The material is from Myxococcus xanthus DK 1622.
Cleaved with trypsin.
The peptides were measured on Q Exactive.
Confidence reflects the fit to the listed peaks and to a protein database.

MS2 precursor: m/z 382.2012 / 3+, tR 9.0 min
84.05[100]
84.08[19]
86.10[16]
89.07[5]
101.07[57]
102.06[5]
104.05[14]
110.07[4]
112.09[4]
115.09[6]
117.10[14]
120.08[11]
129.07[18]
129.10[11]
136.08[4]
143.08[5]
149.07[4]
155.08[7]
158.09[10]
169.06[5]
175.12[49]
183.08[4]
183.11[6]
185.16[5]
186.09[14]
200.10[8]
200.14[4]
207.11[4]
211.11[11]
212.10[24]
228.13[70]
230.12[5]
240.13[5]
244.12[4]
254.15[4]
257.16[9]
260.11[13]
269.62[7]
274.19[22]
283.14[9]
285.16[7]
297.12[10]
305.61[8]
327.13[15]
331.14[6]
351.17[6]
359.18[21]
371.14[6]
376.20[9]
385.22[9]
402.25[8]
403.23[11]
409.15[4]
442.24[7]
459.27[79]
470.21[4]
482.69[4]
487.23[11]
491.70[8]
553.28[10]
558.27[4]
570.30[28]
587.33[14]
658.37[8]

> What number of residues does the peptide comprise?
A total of 10 residues.

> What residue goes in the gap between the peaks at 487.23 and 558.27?
gap=71.04; residue=alanine (A); residue mass=71.04

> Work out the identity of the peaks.
175.12 y1+, 274.19 y2+, 402.25 y3+, 459.27 y4+, 587.33 y5+, 658.37 y6+, 228.13 b2+, 359.18 b3+, 487.23 b4+, 558.27 b5+, 158.09 y1-NH3+, 257.16 y2-NH3+, 385.22 y3-NH3+, 442.24 y4-NH3+, 570.30 y5-NH3+, 211.11 b2-NH3+, 470.21 b4-NH3+, 200.14 a2+, 376.20 precursor-H2O+++, 186.09 int QG, 200.10 int QA, 260.11 int QM, 285.16 int GQV, 331.14 int MQA, 84.05 immonium Q-NH3, 101.07 immonium Q, 104.05 immonium M, 112.09 immonium R-NH3

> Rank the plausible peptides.
VQMQAQGQVR
Conf.: 0.99
Other possibilities: n/a